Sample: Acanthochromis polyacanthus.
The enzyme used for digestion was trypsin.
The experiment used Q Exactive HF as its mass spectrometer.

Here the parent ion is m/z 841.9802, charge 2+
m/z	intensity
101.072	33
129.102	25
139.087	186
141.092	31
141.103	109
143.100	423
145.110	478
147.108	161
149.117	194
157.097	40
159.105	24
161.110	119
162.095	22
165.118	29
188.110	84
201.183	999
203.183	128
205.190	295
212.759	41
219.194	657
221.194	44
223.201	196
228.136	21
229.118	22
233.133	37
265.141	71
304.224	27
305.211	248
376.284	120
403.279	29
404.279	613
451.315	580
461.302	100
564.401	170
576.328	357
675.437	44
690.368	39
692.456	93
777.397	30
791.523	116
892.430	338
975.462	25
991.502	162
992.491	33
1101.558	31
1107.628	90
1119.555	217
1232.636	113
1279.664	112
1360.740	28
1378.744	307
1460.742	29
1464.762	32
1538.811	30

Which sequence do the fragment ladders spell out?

The neutral mass calculated from the precursor m/z 841.9802 and charge 2+ is 1681.946 Da.

y ladder from the C-terminus, baseline water + proton = 19.018:
y1 451.315: +432.297 = K(+304.21)
y2 564.401: +113.086 = L/I
y3 692.456: +128.055 = Q
y4 791.523: +99.067 = V
y(n) 1107.628: +316.105 = a gap, left open
y(n) 1279.664: +172.036 = a gap consistent with D + G
From the end of the y ladder to the whole peptide (MH+): 403.29 = V with the terminal +304.21

Beginning at a proton (1.007), read the b ions from the N-terminus:
b1 404.279: +403.272 = V with the terminal +304.21
b2 461.302: +57.023 = G
b3 576.328: +115.026 = D
b4 690.368: +114.040 = N
b5 777.397: +87.029 = S
b6 892.430: +115.033 = D
b7 991.502: +99.072 = V
b8 1119.555: +128.053 = Q
b9 1232.636: +113.081 = L/I
Delta (MH+ - H2O - last b): 432.31 = K(+304.21)

Assigned peptide (itraq8)-VGDNSDVQIK(itraq8), theoretical mass 1681.946 Da. The masses do not tell L from I, so that choice is not read from the ladders.

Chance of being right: 99%
Identified fragments: Q immonium (101.072), cleaved tag (305.211), a1 (376.284), b1 (404.279), y1 (451.315), b2 (461.302), y2 (564.401), b3 (576.328), y3-NH3 (675.437), b4 (690.368), y3 (692.456), b5 (777.397), y4 (791.523), b6 (892.430), b7 (991.502), b8-H2O (1101.558), y7 (1107.628), b8 (1119.555), b9 (1232.636), y9 (1279.664)